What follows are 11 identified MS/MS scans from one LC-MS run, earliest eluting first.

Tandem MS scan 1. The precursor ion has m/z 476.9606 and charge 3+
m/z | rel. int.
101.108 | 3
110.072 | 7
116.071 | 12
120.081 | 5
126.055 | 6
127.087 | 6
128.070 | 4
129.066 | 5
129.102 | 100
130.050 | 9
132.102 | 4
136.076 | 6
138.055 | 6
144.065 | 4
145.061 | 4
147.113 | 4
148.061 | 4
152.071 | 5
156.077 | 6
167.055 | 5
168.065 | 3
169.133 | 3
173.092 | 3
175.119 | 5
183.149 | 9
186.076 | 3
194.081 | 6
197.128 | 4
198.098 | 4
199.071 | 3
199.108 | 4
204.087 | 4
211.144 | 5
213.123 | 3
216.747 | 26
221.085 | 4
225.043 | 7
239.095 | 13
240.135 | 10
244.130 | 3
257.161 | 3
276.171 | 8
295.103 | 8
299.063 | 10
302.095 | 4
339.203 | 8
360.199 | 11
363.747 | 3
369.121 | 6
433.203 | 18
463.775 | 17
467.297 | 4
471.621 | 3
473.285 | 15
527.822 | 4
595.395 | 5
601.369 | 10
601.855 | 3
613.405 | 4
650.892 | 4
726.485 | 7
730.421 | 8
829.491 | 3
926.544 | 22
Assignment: KVFKPVEKLGQR
Est. probability: 0.99
Calculated monoisotopic mass: 1427.8613 Da
Peaks accounted for: 101.108 (a1) | 120.081 (Imm-F) | 175.119 (y1) | 211.144 (b2-NH3) | 360.199 (y3) | 463.775 (y8 2+) | 473.285 (y4) | 527.822 (y9 2+) | 650.892 (y11 2+) | 730.421 (y6) | 829.491 (y7) | 926.544 (y8)

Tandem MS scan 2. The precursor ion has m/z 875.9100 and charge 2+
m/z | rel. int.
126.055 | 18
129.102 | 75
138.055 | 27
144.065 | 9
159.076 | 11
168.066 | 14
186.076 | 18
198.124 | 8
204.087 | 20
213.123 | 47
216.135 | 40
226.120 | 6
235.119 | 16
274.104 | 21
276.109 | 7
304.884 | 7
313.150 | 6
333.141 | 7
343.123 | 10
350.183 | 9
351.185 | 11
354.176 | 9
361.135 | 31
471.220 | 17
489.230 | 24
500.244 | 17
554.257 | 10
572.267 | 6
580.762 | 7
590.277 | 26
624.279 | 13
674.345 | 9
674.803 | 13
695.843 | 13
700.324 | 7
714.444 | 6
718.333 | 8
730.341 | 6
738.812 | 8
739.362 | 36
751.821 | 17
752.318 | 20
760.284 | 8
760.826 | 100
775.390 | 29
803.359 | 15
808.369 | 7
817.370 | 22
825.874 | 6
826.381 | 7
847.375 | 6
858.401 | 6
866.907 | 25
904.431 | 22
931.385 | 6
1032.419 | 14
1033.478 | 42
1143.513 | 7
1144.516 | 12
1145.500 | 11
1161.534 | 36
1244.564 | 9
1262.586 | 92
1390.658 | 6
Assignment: TGDSKTQEETRDGDIV
Est. probability: 0.99
Calculated monoisotopic mass: 1749.8017 Da
Peaks accounted for: 159.076 (b2) | 198.124 (int. SK-H2O) | 216.135 (int. SK) | 274.104 (b3) | 333.141 (a4) | 343.123 (b4-H2O) | 361.135 (b4) | 471.220 (b5-H2O) | 489.230 (b5) | 572.267 (b6-H2O) | 590.277 (b6) | 674.345 (y6) | 674.803 (b12 2+) | 695.843 (y12 2+) | 700.324 (b7-H2O) | 718.333 (b7) | 739.362 (y13 2+) | 751.821 (b14-H2O 2+) | 752.318 (b14-NH3 2+) | 760.826 (b14 2+) | 775.390 (y7) | 808.369 (b15-H2O 2+) | 817.370 (b15 2+) | 847.375 (b8) | 866.907 (precursor-H2O 2+) | 904.431 (y8) | 1033.478 (y9) | 1143.513 (y10-H2O) | 1144.516 (y10-NH3) | 1161.534 (y10) | 1244.564 (y11-H2O) | 1262.586 (y11)

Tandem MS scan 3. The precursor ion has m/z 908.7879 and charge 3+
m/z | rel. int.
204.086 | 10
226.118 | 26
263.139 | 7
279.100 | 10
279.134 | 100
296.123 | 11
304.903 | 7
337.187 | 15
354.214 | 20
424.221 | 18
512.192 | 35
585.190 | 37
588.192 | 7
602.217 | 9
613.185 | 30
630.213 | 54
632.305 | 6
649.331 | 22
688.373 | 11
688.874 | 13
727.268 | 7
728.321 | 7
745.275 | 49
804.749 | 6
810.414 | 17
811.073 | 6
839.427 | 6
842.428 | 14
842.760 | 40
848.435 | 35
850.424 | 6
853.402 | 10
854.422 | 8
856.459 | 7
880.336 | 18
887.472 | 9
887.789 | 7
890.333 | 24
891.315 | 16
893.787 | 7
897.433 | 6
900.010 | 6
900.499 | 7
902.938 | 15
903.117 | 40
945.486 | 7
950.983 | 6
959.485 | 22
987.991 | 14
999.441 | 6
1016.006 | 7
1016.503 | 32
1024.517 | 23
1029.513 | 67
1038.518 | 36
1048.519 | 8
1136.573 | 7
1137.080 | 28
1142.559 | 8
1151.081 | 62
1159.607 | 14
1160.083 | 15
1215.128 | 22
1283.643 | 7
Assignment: SAPEEAREEYHRHLVLGTPQKNY
Est. probability: 0.90
Calculated monoisotopic mass: 2723.3416 Da
Peaks accounted for: 279.100 (y2-NH3) | 296.123 (y2) | 354.214 (int. PQK) | 424.221 (y3) | 632.305 (y5-NH3) | 649.331 (y5) | 853.402 (b14 2+) | 902.938 (b15 2+) | 903.117 (precursor-NH3 3+) | 950.983 (b16-NH3 2+) | 959.485 (b16 2+) | 987.991 (b17 2+) | 999.441 (b9) | 1029.513 (b18-H2O 2+) | 1038.518 (b18 2+) | 1142.559 (b20-NH3 2+) | 1151.081 (b20 2+) | 1215.128 (b21 2+) | 1283.643 (y21 2+)

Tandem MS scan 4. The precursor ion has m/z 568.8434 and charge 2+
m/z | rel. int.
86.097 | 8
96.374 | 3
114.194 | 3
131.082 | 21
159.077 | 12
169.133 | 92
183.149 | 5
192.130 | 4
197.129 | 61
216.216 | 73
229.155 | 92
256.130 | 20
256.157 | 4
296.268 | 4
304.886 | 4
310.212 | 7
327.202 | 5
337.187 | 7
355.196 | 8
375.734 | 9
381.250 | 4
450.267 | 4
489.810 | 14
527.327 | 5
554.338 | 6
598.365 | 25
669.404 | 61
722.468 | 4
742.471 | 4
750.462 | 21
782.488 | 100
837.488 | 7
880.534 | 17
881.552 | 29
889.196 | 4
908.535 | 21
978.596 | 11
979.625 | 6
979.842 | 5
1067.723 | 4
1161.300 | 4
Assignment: SAPVLAARAAPL
Est. probability: 0.99
Calculated monoisotopic mass: 1135.6713 Da
Peaks accounted for: 86.097 (Imm-L/I) | 131.082 (a2) | 159.077 (b2) | 169.133 (int. PV-CO) | 197.129 (int. PV) | 229.155 (y2) | 256.130 (b3) | 310.212 (int. PVL) | 327.202 (a4) | 337.187 (b4-H2O) | 355.196 (b4) | 381.250 (int. APVL) | 450.267 (b5-H2O) | 489.810 (y10 2+) | 527.327 (y5) | 598.365 (y6) | 669.404 (y7) | 782.488 (y8) | 837.488 (b9) | 880.534 (a10) | 881.552 (y9) | 908.535 (b10) | 978.596 (y10)

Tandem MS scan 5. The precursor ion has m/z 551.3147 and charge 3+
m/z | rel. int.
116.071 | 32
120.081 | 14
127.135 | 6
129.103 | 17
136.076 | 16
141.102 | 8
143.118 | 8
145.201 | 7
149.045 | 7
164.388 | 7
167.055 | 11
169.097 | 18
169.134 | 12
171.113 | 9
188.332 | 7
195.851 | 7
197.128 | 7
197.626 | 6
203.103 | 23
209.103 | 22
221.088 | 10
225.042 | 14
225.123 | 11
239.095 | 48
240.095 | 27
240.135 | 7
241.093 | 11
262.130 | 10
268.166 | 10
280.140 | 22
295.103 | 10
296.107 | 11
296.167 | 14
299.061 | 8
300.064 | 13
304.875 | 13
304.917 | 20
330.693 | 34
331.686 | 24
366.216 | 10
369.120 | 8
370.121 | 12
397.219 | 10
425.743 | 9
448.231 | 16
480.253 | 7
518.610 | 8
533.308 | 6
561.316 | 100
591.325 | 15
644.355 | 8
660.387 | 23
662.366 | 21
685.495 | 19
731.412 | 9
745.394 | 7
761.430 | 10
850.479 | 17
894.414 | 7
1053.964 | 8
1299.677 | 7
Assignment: HAAPALVAAPALTAHAVA
Est. probability: 0.90
Calculated monoisotopic mass: 1650.9206 Da
Peaks accounted for: 171.113 (y2-H2O) | 209.103 (b2) | 240.135 (int. AAP) | 262.130 (b3-H2O) | 280.140 (b3) | 330.693 (b7 2+) | 366.216 (b8 2+) | 397.219 (y4) | 425.743 (y9 2+) | 448.231 (b5) | 533.308 (b12-H2O 2+) | 561.316 (b6) | 591.325 (int. PALTAH) | 660.387 (b7) | 731.412 (b8) | 850.479 (y9)

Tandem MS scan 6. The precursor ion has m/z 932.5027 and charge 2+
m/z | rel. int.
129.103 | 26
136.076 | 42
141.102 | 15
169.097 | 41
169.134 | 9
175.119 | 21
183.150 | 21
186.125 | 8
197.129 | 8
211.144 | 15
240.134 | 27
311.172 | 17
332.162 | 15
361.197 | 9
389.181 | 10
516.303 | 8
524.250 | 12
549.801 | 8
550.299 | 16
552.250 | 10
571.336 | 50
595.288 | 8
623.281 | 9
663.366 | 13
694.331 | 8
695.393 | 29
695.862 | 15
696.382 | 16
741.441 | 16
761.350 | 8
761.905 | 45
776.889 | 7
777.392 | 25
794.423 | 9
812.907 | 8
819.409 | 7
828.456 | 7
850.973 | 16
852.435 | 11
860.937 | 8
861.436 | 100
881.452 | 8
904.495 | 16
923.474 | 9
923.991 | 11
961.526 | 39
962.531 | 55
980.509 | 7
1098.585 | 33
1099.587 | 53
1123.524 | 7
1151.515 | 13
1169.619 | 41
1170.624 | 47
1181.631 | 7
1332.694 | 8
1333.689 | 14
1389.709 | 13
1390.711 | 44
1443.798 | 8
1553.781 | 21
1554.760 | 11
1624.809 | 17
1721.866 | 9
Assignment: ILDEGRTVVADRPFLY
Est. probability: 0.90
Calculated monoisotopic mass: 1862.9890 Da
Peaks accounted for: 136.076 (Imm-Y) | 663.366 (b12 2+) | 695.393 (y5) | 761.905 (y13 2+) | 819.409 (y14 2+) | 881.452 (y7) | 923.991 (precursor-NH3 2+) | 980.509 (y8) | 1169.619 (b11) | 1170.624 (b11 isotope)

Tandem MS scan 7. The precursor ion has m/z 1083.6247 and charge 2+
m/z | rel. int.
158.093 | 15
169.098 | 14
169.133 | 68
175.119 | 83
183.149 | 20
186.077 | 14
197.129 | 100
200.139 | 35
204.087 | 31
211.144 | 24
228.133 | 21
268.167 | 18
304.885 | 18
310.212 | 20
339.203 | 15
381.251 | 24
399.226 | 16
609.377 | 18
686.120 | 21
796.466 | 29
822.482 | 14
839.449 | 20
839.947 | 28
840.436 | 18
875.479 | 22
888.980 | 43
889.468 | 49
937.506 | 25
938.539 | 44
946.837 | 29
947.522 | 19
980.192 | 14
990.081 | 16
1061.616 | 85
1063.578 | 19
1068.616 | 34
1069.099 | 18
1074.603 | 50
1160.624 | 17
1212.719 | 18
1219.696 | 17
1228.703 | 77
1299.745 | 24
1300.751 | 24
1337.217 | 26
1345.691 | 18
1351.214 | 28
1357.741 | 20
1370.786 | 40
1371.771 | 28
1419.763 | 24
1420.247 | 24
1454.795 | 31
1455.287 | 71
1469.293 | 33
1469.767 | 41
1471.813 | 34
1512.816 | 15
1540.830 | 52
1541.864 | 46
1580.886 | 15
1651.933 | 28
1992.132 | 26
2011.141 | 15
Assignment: STPLVAARAAPLAYSAPVLAAR
Est. probability: 0.90
Calculated monoisotopic mass: 2165.2321 Da
Peaks accounted for: 158.093 (y1-NH3) | 175.119 (y1) | 268.167 (int. APV) | 310.212 (int. PLV) | 381.251 (int. PLVA) | 399.226 (b4) | 609.377 (y6-NH3) | 796.466 (b8) | 938.539 (b10) | 947.522 (y9) | 1074.603 (precursor-H2O 2+) | 1219.696 (b13) | 1228.703 (y12) | 1299.745 (y13) | 1300.751 (y13 isotope) | 1370.786 (y14) | 1540.830 (b16) | 1580.886 (y16-NH3) | 1651.933 (y17-NH3) | 1992.132 (b21)

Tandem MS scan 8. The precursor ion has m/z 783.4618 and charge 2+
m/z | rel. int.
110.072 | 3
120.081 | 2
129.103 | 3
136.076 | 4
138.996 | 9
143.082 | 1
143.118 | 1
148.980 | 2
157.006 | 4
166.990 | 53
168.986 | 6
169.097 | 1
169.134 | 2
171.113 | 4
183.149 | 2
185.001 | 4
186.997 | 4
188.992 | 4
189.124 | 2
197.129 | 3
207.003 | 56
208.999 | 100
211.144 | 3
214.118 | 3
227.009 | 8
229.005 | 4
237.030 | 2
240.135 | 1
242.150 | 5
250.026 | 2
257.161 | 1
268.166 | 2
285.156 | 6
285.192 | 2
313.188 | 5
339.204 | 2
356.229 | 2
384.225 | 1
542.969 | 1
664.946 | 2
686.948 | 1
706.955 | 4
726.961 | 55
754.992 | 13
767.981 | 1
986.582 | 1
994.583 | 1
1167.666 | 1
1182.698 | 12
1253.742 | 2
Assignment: VAAAAPVFAARAAPIVA
Est. probability: 0.90
Calculated monoisotopic mass: 1564.9089 Da
Peaks accounted for: 120.081 (Imm-F) | 143.118 (a2) | 171.113 (b2) | 189.124 (y2) | 242.150 (b3) | 285.192 (a4) | 313.188 (b4) | 356.229 (a5) | 384.225 (b5) | 986.582 (y10) | 1167.666 (b13) | 1182.698 (y12) | 1253.742 (y13)

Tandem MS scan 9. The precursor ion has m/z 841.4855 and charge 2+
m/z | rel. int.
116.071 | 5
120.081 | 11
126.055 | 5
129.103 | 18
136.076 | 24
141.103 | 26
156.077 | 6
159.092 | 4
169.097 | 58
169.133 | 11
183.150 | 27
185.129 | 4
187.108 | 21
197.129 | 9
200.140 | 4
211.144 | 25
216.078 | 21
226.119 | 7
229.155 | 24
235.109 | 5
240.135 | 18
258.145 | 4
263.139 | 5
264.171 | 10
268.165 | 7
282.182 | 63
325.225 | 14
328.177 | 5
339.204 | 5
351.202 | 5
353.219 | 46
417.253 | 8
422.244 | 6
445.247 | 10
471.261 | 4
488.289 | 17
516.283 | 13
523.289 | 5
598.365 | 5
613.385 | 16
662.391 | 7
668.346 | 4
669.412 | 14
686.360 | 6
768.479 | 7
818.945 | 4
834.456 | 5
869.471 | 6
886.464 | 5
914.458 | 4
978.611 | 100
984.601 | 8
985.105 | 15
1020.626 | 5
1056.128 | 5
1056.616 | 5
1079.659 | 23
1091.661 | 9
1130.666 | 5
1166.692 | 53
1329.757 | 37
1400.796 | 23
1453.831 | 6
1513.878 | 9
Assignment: APLAYSTPLVAARAAPL
Est. probability: 0.99
Calculated monoisotopic mass: 1680.9563 Da
Peaks accounted for: 136.076 (Imm-Y) | 141.103 (a2) | 169.097 (b2) | 185.129 (int. LA) | 211.144 (y2-H2O) | 229.155 (y2) | 235.109 (int. AY) | 240.135 (int. AAP) | 264.171 (b3-H2O) | 282.182 (b3) | 325.225 (a4) | 353.219 (b4) | 445.247 (int. PLAY) | 488.289 (a5) | 516.283 (b5) | 598.365 (y6) | 669.412 (y7) | 768.479 (y8) | 978.611 (y10) | 1079.659 (y11) | 1166.692 (y12) | 1329.757 (y13) | 1400.796 (y14) | 1453.831 (b15) | 1513.878 (y15)

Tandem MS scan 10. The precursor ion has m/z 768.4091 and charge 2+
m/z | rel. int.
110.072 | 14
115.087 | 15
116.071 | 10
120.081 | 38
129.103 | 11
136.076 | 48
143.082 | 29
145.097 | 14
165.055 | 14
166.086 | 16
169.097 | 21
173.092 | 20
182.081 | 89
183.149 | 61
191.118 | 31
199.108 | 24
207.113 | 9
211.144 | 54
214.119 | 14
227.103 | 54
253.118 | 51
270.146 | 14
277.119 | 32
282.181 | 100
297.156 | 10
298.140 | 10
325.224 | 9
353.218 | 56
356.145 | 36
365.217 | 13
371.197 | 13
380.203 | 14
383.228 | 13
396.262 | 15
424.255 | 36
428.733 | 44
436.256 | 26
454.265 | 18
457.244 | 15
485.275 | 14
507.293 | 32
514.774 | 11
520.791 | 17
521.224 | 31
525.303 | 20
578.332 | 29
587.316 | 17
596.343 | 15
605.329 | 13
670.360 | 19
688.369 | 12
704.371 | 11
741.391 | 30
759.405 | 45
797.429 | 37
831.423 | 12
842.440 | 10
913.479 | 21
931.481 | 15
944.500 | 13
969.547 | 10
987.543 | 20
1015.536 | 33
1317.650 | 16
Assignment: TAPLAAAYTAPIAAAY
Est. probability: 0.99
Calculated monoisotopic mass: 1534.8031 Da
Peaks accounted for: 136.076 (Imm-Y) | 145.097 (a2) | 173.092 (b2) | 182.081 (y1) | 214.119 (int. AAA) | 253.118 (y2) | 270.146 (b3) | 282.181 (int. APL) | 353.218 (int. APLA) | 365.217 (b4-H2O) | 383.228 (b4) | 424.255 (int. PLAAA) | 436.256 (b5-H2O) | 454.265 (b5) | 507.293 (b6-H2O) | 525.303 (b6) | 578.332 (b7-H2O) | 587.316 (int. PLAAAY) | 596.343 (b7) | 605.329 (y6) | 741.391 (b8-H2O) | 759.405 (b8) | 842.440 (b9-H2O) | 913.479 (b10-H2O) | 931.481 (b10)

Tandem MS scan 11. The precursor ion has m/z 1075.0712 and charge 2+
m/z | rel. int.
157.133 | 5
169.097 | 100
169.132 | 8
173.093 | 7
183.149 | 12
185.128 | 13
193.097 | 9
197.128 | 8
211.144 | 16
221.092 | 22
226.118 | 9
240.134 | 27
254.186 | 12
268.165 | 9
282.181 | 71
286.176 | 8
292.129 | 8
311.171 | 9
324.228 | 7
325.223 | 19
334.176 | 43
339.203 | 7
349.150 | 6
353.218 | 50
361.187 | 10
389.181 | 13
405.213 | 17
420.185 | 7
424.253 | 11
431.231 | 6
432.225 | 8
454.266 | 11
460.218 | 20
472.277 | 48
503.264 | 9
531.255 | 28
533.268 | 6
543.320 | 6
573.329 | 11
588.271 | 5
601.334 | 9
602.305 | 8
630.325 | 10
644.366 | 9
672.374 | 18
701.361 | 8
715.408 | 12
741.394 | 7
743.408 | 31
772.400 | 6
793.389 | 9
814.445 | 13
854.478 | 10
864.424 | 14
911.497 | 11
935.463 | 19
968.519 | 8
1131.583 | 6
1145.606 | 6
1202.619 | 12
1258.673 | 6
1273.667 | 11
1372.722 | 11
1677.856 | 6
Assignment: GYLAPAGYAAPLLGGYAAPAIAT
Est. probability: 0.99
Calculated monoisotopic mass: 2148.1255 Da
Peaks accounted for: 173.093 (y2-H2O) | 193.097 (a2) | 221.092 (b2) | 226.118 (int. PAG) | 240.134 (int. APA) | 282.181 (int. LAP) | 286.176 (y3-H2O) | 292.129 (int. AGY) | 311.171 (int. AAPA) | 324.228 (int. PLL) | 334.176 (b3) | 349.150 (int. GGYA) | 353.218 (int. LAPA) | 389.181 (int. PAGY) | 405.213 (b4) | 454.266 (y5-H2O) | 460.218 (int. PAGYA) | 472.277 (y5) | 531.255 (int. PAGYAA) | 543.320 (y6) | 601.334 (int. PLLGGY) | 630.325 (b7) | 793.389 (b8) | 864.424 (b9) | 935.463 (b10) | 1145.606 (b12) | 1258.673 (b13) | 1372.722 (b15) | 1677.856 (b18)

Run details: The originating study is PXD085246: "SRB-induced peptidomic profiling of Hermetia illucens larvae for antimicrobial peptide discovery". The material is from Hermetia illucens. The study looks for antimicrobial peptides that black soldier fly larvae make when challenged with the sulfate-reducing bacterium Desulfovibrio vulgaris. Fifth-instar larvae injected with D. vulgaris were compared with untreated control larvae by peptidomics, and upregulated peptides were screened as antimicrobial candidates. Conditions of this sample: material: whole larvae; time: fifth-instar larvae, 24 h after challenge; treatment: untreated control; extract: 8 M urea lysate, ultrafiltration filtrate (peptides). Take into account that no protease digestion was applied to these peptides. Precursors were fragmented using HCD; instrument: Q Exactive HF-X.